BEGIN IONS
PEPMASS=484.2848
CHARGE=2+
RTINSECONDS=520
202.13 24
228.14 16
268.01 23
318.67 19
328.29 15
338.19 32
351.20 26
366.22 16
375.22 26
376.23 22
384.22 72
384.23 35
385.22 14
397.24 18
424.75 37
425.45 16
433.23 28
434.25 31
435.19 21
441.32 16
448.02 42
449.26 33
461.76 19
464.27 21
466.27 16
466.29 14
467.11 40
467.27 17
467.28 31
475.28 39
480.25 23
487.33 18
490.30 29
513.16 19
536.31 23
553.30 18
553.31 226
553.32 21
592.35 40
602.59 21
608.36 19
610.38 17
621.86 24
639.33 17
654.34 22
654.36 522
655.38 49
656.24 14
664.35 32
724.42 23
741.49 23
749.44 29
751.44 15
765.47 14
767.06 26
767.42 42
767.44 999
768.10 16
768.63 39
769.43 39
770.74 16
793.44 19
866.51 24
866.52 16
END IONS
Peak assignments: {"y2 +YR": 338.19, "y3 +K": 466.27, "y4 +S": 553.31, "y5 +T": 654.36, "y6 +L": 767.44, "y6²⁺": 384.22, "y7 +V": 866.51, "b7": 793.44, "y3-NH3": 449.26, "y5-H2O²⁺": 318.67, "y6-H2O": 749.44, "y6-H2O²⁺": 375.22, "y7-H2O²⁺": 424.75, "b4-H2O": 397.24, "precursor-H2O²⁺": 475.28, "TSKY internal": 480.25}
Best match: TVLTSKYR (very strong, 99%)
Modified residues: none
Formula: C43H74N12O13
Calculated monoisotopic mass: 966.5498 Da
Mass error: +5.4 ppm
Share of listed intensity explained: 65%
Precursor neutral mass: 966.555 Da
Residues the ladder does not order: none

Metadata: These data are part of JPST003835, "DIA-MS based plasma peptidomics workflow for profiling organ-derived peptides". The sample comes from Mus musculus. Conditions of this sample: material: liver; extract: endogenous peptide extract. Peptides analyzed as is, no protease digest. MS used: timsTOF HT.